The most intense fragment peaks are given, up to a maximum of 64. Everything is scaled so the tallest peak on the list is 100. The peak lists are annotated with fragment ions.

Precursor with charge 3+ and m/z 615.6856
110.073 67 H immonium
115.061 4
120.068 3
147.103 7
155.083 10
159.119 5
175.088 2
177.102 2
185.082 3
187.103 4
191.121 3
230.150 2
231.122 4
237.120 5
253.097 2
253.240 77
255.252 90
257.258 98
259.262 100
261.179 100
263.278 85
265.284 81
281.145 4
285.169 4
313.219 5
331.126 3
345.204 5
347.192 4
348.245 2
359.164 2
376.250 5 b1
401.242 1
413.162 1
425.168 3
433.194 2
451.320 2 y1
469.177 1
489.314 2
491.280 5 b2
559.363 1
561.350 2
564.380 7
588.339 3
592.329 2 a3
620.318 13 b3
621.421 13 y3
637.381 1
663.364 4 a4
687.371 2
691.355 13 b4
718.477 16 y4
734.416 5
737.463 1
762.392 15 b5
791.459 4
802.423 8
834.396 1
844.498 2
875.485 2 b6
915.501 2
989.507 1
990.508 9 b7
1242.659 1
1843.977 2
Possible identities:
  [+304.2071]-ADEAALDHPGLK[+304.2071] (0.99)
Molecular formula: C69[13C]14H135N17[15N]4O25
Mass error: +3.3 ppm
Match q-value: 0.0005
Source protein: COMM domain-containing protein 3 (LOC100754672, A0A3L7I2B0)
Position in protein: 41-52
Precursor neutral mass: 1844.035 Da
Order not fixed by the main ion series: G10-L11

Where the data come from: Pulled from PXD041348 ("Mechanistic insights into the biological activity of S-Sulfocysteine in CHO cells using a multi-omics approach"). Material from Cricetulus griseus was analysed. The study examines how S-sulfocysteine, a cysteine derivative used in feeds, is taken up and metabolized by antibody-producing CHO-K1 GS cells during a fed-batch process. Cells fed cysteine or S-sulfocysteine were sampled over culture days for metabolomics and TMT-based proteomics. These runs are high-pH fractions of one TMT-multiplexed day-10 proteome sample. Conditions of this sample: run type: fraction series; strain: CHO-K1 GS; material: cells; extract: tryptic peptides, high pH reversed-phase fraction; fraction: fraction 2. Cleavage enzyme: trypsin. Instrument for these spectra: timsTOF Pro.